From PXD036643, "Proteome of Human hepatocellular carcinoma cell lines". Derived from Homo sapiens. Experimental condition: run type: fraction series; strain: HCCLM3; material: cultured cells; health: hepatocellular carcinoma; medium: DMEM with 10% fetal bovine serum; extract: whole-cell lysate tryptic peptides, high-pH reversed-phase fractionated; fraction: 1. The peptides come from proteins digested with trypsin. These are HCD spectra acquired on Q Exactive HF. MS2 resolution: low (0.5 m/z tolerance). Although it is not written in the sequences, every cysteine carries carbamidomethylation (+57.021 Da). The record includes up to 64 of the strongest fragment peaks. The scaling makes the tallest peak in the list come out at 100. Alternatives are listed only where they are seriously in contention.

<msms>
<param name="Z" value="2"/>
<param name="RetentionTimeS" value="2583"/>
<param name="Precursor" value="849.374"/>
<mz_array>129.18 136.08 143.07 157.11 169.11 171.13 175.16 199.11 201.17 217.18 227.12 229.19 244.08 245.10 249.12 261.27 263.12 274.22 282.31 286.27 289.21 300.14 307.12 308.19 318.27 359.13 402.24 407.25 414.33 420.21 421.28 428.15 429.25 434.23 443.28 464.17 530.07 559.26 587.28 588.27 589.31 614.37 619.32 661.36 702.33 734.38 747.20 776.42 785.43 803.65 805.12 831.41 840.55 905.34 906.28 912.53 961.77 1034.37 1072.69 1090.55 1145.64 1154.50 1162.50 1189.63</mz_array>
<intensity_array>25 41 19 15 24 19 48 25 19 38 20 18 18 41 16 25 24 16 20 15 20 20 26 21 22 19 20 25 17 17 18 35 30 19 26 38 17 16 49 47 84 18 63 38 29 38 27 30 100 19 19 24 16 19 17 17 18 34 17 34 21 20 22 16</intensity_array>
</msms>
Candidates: {"GLDSYQEEDLNCVR": "near certain"}
Matched intensity: 20% | Bonds covered: 9 of 13 | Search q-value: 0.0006 | Species: Homo sapiens
Fragment assignments:
  136.08 Y immonium
  143.07 a2
  157.11 y1-H2O
  171.13 b2
  175.16 y1
  274.22 y2
  286.27 b3
  434.23 y3
  661.36 y5
  776.42 y6
  840.55 parent-H2O++
  905.34 y7 or b8-NH3
  1034.37 y8
  1162.50 y9